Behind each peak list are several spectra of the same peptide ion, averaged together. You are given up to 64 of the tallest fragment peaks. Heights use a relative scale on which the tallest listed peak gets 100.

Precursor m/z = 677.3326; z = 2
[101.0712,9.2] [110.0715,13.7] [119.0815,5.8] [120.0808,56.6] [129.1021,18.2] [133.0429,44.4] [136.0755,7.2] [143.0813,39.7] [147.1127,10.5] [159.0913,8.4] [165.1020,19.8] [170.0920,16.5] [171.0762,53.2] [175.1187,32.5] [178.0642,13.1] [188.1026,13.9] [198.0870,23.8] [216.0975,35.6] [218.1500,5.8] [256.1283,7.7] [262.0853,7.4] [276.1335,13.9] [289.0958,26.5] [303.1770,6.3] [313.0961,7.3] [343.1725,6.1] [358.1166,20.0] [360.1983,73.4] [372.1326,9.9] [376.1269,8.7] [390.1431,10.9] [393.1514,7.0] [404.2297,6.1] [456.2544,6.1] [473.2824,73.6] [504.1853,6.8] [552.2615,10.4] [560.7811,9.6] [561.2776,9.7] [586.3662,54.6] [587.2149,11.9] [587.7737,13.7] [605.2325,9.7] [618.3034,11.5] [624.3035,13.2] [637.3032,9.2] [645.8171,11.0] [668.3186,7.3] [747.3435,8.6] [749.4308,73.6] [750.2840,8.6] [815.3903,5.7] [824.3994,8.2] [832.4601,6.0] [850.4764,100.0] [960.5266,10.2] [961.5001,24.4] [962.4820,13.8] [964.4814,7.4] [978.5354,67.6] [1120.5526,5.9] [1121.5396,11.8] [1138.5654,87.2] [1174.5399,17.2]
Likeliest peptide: (+57.02)-GTC(+57.02)QTYILGQR
ID confidence: 99%
Alternative assignments: none in contention
Mods: carbamidomethylation on the N-terminus and carbamidomethylation on C3
Molecular formula: C56H92N18O19S
Share of listed intensity explained: 67%
From protein: Osmotically-inducible putative lipoprotein OsmE (osmE, P0ADB1)
Location: 66-76
Organism: Escherichia coli
Order not shown by the fragments: G1-T2
Matched peaks: 850.4764 y7 | 1138.5654 y9 | 473.2824 y4 | 749.4308 y6 | 360.1983 y3 | 978.5354 y8 | 586.3662 y5 | 133.0429 C(cam) immonium | 216.0975 b2 | 175.1187 y1 | 289.0958 internal-C(+57.02)Q | 961.5001 y8-NH3 | 198.0870 b2-H2O | 358.1166 b3-H2O | 188.1026 a2 | 1121.5396 y9-NH3 | 390.1431 internal-TC(+57.02)Q | 960.5266 y8-H2O | 372.1326 internal-TC(+57.02)Q-H2O | 605.2325 b5 | 561.2776 y9-NH3^2 | 560.7811 y9-H2O^2 | 101.0712 Q immonium | 376.1269 b3 | 750.2840 b6-H2O | 262.0853 internal-TC(+57.02) | 136.0755 Y immonium | 504.1853 b4 | 303.1770 y2 | 343.1725 y3-NH3 | 456.2544 y4-NH3 | 832.4601 y7-H2O | 1120.5526 y9-H2O

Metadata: The sample was prepared from Escherichia coli. Fragmentation | HCD.